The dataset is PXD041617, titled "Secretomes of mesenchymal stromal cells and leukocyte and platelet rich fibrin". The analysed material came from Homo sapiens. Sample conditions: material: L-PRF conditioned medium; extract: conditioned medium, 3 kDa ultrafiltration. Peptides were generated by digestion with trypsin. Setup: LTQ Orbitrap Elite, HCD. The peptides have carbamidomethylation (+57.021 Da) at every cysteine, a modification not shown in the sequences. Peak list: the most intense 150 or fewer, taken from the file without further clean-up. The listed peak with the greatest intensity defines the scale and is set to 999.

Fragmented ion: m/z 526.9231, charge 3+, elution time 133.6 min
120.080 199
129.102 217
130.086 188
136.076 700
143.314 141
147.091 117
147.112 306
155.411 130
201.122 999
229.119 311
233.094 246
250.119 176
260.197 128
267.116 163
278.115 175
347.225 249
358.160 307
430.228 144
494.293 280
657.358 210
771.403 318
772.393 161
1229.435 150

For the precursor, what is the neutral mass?
In daltons, 1577.747, from (m/z − 1.00728) × 3.

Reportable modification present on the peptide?
No reportable modification.

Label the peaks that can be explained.
y(1) +K 147.11; y(2) +I 260.20; y(3) +S 347.23; y(4) +F 494.29; y(5) +Y 657.36; y(6) +N 771.40; b(2) +DL 229.12; b(3) +E 358.16; y(1)-H2O 129.10; y(1)-NH3 130.09; a(2) 201.12; imm F 120.08; imm Y 136.08

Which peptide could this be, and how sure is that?
  DLEMYGVNYFSIK | 99%

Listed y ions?
y1, y2, y3, y4, y5 and y6.

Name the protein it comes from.
Moesin (MSN, P26038), residues 197 to 209.

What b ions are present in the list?
b2 and b3.

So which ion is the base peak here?
Peak at m/z 201.122, assigned a(2): the first 2 residues (DL), charge 1+, minus CO.